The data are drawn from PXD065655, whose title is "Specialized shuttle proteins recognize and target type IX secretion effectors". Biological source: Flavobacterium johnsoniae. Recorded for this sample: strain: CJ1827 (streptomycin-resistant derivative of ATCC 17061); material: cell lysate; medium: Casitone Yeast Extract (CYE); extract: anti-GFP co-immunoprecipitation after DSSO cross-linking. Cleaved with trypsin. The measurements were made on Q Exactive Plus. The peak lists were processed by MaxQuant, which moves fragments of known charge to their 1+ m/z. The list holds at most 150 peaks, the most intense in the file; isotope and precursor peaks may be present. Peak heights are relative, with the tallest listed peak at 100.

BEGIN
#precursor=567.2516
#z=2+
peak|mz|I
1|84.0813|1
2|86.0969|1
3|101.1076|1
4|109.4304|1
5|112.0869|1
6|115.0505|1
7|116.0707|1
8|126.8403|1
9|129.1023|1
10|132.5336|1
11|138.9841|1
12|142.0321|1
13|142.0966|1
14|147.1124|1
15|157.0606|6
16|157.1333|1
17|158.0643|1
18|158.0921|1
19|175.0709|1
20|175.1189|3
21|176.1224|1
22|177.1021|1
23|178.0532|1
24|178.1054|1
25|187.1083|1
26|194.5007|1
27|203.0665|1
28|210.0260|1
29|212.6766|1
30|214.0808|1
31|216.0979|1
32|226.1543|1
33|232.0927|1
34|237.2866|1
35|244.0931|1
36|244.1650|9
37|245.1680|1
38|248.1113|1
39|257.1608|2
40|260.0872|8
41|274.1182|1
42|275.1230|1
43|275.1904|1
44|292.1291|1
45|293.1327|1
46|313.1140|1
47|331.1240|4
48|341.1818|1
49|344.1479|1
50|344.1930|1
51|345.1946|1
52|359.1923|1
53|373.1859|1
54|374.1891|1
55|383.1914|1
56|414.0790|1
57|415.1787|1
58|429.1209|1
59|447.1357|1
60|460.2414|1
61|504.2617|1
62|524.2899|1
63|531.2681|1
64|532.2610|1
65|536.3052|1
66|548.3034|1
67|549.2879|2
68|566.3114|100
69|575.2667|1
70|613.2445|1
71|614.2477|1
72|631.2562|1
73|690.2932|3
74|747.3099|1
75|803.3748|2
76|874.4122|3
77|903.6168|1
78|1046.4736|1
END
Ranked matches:
  SD[Carbamidomethyl]AIDDTDPK 65%
  [Carbamidomethyl]-SDAIDDTDPK 10%
Precursor neutral mass: 1132.489 Da
Annotated peaks for the leading candidate: 147.1124 [y(1)], 244.1650 [y(2)], 359.1923 [y(3)], 460.2414 [y(4)], 575.2667 [y(5)], 690.2932 [y(6)], 803.3748 [y(7)], 874.4122 [y(8)], 260.0872 [b(2)], 331.1240 [b(3)], 129.1023 [y(1)-18], 226.1543 [y(2)-18], 341.1818 [y(3)-18], 313.1140 [b(3)-18], 232.0927 [a(2)], 216.0979 [int(D[Carbamidomethyl]A-28)], 244.0931 [int(D[Carbamidomethyl]A)], 415.1787 [int(AIDD)], 447.1357 [int(DDTD)], 84.0813 [Imm-K-17], 86.0969 [Imm-L/I], 101.1076 [Imm-K], 245.1680 [y(2)+i]